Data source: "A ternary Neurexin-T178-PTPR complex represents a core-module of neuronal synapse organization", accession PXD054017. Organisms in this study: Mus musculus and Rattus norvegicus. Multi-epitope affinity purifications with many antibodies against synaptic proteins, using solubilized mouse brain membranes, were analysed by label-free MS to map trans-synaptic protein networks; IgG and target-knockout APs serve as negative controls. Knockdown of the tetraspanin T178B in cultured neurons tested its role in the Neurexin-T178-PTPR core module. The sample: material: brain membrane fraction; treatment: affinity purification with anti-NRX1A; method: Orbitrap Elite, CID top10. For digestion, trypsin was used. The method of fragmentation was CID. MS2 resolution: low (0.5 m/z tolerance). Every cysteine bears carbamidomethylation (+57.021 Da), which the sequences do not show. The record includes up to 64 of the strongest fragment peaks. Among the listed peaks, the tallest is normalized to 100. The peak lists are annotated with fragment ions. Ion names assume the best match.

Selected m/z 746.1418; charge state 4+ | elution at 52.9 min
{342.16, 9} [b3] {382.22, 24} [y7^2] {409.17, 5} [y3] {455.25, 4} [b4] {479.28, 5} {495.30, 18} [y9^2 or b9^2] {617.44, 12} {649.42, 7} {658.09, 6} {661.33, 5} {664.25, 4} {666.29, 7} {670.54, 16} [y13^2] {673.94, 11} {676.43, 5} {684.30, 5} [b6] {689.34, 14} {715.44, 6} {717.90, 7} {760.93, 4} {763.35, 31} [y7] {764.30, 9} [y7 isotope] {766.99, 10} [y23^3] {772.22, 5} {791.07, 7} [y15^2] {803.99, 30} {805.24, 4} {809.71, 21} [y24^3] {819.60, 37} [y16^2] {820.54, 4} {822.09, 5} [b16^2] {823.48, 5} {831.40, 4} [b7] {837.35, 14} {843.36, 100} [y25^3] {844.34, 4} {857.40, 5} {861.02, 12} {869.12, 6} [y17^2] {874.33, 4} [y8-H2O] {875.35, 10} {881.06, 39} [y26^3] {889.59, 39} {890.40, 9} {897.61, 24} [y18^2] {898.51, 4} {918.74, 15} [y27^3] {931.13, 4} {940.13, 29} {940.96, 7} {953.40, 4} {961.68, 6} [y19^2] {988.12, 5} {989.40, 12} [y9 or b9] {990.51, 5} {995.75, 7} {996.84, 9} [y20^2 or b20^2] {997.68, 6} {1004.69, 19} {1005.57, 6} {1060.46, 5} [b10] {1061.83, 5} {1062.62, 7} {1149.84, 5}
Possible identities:
* DILITQM(+15.99)GTAQGVGLKPGPVPEPGAEPHR (99%)
PTMs: oxidation on M7 | Molecular formula: C130H213N37O41S | Matched intensity: 55% | Bonds covered: 14 of 28 | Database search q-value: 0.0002 | Protein match: Protein bassoon (Bsn, O88737) | Organism: Mus musculus | Neutral mass: 2980.538 Da | Residues whose order the peaks leave open: D1-I2, G8-A10, L15-K16, P17-E22, P23-E26, P27-R29